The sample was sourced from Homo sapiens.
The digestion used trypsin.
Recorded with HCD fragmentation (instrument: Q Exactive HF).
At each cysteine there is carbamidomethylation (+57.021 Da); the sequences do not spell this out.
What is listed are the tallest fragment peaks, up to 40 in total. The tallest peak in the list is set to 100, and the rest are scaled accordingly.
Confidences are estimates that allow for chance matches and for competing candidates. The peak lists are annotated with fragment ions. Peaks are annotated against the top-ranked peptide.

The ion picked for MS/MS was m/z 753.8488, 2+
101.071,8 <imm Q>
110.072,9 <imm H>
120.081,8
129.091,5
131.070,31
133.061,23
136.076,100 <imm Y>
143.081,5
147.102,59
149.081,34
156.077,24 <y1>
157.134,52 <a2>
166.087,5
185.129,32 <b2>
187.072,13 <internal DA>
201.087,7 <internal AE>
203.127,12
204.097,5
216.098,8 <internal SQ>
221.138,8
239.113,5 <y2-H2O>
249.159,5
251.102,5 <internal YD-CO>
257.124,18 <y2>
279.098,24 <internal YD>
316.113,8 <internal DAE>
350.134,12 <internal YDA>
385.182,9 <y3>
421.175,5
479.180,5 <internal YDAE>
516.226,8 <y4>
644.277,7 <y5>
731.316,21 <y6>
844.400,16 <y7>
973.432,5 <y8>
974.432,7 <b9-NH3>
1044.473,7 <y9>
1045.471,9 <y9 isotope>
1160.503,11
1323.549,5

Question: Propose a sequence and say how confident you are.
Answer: ALYDAELSQMQTH (confident)